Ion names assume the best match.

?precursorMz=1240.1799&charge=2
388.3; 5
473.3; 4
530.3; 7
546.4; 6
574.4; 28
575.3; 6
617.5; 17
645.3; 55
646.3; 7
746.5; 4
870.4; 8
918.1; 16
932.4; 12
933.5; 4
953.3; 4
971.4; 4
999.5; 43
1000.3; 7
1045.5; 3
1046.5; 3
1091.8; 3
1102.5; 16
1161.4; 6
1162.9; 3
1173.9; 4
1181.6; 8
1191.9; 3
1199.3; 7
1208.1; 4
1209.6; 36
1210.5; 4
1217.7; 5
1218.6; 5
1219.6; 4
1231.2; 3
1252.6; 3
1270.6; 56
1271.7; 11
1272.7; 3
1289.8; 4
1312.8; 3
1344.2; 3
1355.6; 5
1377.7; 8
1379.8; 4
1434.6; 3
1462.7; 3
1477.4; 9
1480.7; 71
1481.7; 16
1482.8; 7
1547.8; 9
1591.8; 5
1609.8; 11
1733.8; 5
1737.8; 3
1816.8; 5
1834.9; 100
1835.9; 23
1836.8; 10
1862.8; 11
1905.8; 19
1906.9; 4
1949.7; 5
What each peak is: y2 +PK[TMT6plex] 473.3, y3 +G 530.3, y4 +S 617.5, y5 +E 746.5, y6 +W 932.4, y7 +L 1045.5, y8 +G 1102.5, y10 +PA 1270.6, y12 +PL 1480.7, y13 +E 1609.8, y14 +Q 1737.8, y15 +P 1834.9, y15^2+ 918.1, y16 +A 1905.8, b2 +[TMT6plex]-SA 388.3, b3 +W 574.4, b4 +A 645.3, b6 +PQ 870.4, b7 +E 999.5, b9 +PL 1209.6, b11 +PA 1377.7, b12 +G 1434.6, b13 +L 1547.8, b14 +W 1733.8, b15 +E 1862.8, y10-18 1252.6, y12-18 1462.7, y13-18 1591.8, y15-18 1816.8, a3 546.4, a7 971.4, a9 1181.6, parent-18^2+ 1231.2, b3 isotope 575.3, b4 isotope 646.3, y6 isotope 933.5, b7 isotope 1000.3, b9 isotope 1210.5, y10 isotope 1271.7, y12 isotope 1481.7, y15 isotope 1835.9, y16 isotope 1906.9
ID: [TMT6plex]-SAWAPQEPLPAGLWESGPK[TMT6plex]
Match confidence: very strong, 99%
PTMs: a TMT 6/10/11-plex tag on the N-terminus and a TMT 6/10/11-plex tag on K19
Calculated monoisotopic mass: 2478.3313 Da
Precursor error: +5.6 ppm
Intensity explained: 86%
Bond coverage: 14 of 18
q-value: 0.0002
From protein: Sterol regulatory element-binding protein cleavage-activating protein (Scap, Q6GQT6)
Neutral mass: 2478.345 Da
Order taken from the database: S1-A2, P8-L9, P10-A11, P18-K19

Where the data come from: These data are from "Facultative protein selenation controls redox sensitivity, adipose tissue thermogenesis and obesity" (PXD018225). The sample was sourced from Mus musculus. Protease for the digest: trypsin. Which instrument and fragmentation? LTQ Orbitrap Velos and CID. Fragment tolerance: 0.5 m/z.